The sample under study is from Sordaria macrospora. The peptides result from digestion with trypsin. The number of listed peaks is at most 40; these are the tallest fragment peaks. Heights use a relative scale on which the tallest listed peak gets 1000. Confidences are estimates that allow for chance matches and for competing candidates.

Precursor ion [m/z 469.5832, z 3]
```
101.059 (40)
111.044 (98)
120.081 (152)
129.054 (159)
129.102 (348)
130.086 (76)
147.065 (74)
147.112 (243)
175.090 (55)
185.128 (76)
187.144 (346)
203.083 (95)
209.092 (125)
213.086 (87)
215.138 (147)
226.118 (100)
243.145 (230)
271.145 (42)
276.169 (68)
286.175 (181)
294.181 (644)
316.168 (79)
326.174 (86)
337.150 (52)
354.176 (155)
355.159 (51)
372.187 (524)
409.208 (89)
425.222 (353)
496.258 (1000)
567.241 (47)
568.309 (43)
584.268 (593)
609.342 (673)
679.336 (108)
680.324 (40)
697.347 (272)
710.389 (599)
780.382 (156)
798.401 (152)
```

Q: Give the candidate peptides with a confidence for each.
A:
  NKEPDITIAMFK (0.99)

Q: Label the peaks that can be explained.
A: 120.08 = imm F | 129.10 = y1-H2O | 130.09 = y1-NH3 | 147.11 = y1 | 175.09 = internal AM-CO | 185.13 = internal IA | 187.14 = internal IT-CO | 203.08 = internal AM | 213.09 = internal PD | 215.14 = internal IT | 226.12 = b2-NH3 | 243.15 = b2 | 276.17 = y2-H2O | 286.18 = internal TIA | 294.18 = y2 | 316.17 = internal IAM | 326.17 = internal PDI | 354.18 = b3-H2O | 355.16 = b3-NH3 | 372.19 = b3 | 425.22 = y3 | 496.26 = y4 | 567.24 = b5-NH3 | 584.27 = b5 | 609.34 = y5 | 679.34 = b6-H2O | 680.32 = b6-NH3 | 697.35 = b6 | 710.39 = y6 | 780.38 = b7-H2O | 798.40 = b7

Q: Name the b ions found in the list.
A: b2, b3, b5, b6 and b7.

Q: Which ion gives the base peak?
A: It is y4 at m/z 496.258: the last 4 residues (AMFK), charge 1+.

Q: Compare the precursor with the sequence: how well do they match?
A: Since the calculated m/z is 469.5831, the error works out to +0.2 ppm.

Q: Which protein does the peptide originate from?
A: Uncharacterized protein (SMACR_01889, A0A8S8ZYN0), residues 193 to 204.